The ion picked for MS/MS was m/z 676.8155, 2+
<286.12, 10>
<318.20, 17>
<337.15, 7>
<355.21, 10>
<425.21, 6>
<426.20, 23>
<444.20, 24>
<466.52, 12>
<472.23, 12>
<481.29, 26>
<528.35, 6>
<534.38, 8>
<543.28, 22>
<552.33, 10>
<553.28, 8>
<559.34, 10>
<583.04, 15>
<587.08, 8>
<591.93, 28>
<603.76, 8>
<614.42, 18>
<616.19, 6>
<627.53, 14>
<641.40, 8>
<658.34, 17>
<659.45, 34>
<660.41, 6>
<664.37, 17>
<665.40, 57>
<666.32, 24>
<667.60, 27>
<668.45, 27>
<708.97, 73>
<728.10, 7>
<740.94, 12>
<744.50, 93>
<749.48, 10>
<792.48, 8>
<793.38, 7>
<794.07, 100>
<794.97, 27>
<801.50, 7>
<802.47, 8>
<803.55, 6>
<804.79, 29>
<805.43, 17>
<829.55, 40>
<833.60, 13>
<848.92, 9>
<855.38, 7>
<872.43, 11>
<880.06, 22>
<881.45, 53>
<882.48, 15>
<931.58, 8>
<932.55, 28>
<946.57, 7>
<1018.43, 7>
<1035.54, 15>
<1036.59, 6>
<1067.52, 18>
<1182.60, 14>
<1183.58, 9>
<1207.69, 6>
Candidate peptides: {"VADWSQNAYGNK": "very high, 99%"}
Modifications: none | Molecular formula: C59H85N17O20 | Precursor error: +0.6 ppm | Intensity explained: 28% | Bonds covered: 9 of 11 | Protein's organism: Chlamydomonas reinhardtii | Observed mass: 1351.616 Da | Order taken from the database: G10-K12
Ions assigned:
mz,ion
318.20,y3
481.29,y4
552.33,y5
666.32,y6
881.45,y8
1067.52,y9
1182.60,y10
591.93,y10(2+)
627.53,y11(2+)
286.12,b3
472.23,b4
559.34,b5
801.50,b7
872.43,b8
1035.54,b9
855.38,b8-NH3
1018.43,b9-NH3
444.20,a4
882.48,y8 iso1
1036.59,b9 iso1
1183.58,y10 iso1

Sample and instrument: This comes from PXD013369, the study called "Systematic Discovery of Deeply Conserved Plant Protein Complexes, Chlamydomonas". The analysed material came from Chlamydomonas reinhardtii. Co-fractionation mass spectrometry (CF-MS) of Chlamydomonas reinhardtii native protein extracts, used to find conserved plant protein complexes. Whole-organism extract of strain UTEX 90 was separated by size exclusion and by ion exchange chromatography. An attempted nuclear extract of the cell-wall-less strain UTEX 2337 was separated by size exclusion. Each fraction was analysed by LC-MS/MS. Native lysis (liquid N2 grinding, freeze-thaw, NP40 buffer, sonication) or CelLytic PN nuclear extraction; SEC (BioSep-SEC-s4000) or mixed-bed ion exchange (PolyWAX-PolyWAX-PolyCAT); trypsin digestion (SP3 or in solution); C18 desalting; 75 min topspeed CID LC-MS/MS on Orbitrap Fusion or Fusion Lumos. Recorded for this sample: run type: fraction series; strain: UTEX 2337 (cell wall-less); material: whole cells; extract: nuclear extract (CelLytic PN kit); method: size exclusion fractionation (BioSep-SEC-s4000), Orbitrap Fusion; fraction: 27. Digestion protease: trypsin. The fragment scans are low resolution (about ±0.5 m/z).